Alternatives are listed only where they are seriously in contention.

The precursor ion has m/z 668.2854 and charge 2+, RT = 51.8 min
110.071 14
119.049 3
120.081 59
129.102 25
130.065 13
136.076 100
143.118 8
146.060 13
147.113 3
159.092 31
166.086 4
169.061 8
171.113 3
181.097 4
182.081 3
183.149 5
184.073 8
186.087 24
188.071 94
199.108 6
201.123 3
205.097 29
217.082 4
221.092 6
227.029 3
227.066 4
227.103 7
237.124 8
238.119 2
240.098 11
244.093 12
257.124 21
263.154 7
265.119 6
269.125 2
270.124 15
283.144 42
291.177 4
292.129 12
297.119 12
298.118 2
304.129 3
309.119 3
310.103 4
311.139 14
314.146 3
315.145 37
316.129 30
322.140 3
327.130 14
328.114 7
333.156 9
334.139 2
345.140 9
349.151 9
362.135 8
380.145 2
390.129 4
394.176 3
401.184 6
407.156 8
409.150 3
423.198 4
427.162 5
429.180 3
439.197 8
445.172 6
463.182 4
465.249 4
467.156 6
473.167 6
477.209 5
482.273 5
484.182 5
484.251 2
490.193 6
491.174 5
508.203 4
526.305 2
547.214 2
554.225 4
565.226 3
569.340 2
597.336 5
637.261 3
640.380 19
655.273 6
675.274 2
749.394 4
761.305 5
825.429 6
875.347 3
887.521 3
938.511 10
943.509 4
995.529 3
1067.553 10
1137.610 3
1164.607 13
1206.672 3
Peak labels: 205.097 is y1 +W; 333.156 is y2 +Q; 311.139 is b2 +FY; 439.197 is b3 +Q; 554.225 is b4 +D; 655.273 is b5 +T; 315.145 is y2-H2O; 316.129 is y2-NH3; 637.261 is b5-H2O; 283.144 is a2; 304.129 is internal-TYG-H2O; 314.146 is internal-GQQ; 322.140 is internal-TYG; 327.130 is internal-QDT-H2O; 345.140 is internal-QDT; 349.151 is internal-YGQ; 362.135 is internal-DTY-H2O; 380.145 is internal-DTY; 407.156 is internal-YQD; 477.209 is internal-YGQQ; 508.203 is internal-YQDT; 120.081 is F immonium; 136.076 is Y immonium; 159.092 is W immonium
Suggested sequence: FYQDTYGQQW (secure, 99%)
PTMs: none; Monoisotopic mass: 1334.5568 Da; Cleavages seen: 6 of 9; Stretches of unproven order: F1-Y2, Y6-Q8

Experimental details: The sample derives from Homo sapiens. Sample details: material: lung tumor tissue; clinical group: non-small cell lung carcinoma; extract: MHC class I immunoprecipitation (W6/32), eluted peptides. Enzyme field: none; sample not digested. Data were collected on orbitrap.